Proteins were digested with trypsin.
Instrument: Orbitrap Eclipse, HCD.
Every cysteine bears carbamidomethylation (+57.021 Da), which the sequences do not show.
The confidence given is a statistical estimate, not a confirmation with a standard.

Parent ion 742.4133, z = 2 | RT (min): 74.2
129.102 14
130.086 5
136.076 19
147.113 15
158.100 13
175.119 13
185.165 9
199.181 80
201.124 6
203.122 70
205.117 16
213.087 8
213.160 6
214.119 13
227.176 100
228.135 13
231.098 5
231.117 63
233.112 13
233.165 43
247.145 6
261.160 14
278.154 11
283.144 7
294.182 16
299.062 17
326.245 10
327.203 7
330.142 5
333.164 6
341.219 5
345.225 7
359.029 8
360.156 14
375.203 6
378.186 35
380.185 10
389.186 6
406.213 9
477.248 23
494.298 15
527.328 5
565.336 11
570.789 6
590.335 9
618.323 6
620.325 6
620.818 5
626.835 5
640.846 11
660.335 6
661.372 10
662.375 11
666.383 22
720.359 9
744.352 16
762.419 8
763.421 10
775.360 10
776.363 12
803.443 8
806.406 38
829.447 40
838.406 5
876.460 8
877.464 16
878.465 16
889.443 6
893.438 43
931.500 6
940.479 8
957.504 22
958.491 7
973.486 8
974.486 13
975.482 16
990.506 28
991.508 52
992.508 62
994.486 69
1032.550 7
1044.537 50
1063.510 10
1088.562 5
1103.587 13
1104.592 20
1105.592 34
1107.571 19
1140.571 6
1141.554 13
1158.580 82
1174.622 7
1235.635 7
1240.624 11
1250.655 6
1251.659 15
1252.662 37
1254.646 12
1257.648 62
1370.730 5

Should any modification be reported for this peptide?
No modification to report.

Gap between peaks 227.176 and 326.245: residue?
The difference is 99.069, which corresponds to valine (V), residue mass 99.068.

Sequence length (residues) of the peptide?
13 amino acid residues.

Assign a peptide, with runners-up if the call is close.
ILVNSQYTASIFK [0.99]

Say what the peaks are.
| m/z | ion |
|---|---|
| 129.102 | y1-H2O |
| 130.086 | y1-NH3 |
| 136.076 | imm Y |
| 147.113 | y1 |
| 199.181 | a2 |
| 227.176 | b2 |
| 294.182 | y2 |
| 326.245 | b3 |
| 327.203 | LVN internal |
| 330.142 | NSQ internal |
| 494.298 | y4 |
| 565.336 | y5 |
| 570.789 | y10-H2O²⁺ |
| 620.325 | y11-H2O²⁺ |
| 620.818 | y11-NH3²⁺ |
| 666.383 | y6 |
| 829.447 | y7 |
| 940.479 | y8-NH3 |
| 957.504 | y8 |
| 1044.537 | y9 |
| 1140.571 | y10-H2O |
| 1141.554 | y10-NH3 |
| 1158.580 | y10 |
| 1240.624 | y11-NH3 |
| 1257.648 | y11 |
| 1370.730 | y12 |
Probable co-eluting peptide: MVFINNTALAQMK/2 at m/z 740.89, with b2 231.117, y2 278.154, b3 378.186, y3 406.213, y4 477.248, y5 590.335, y6 661.372, y7 762.419, y8 876.460, y9 990.506, y10 1103.587, y11 1250.655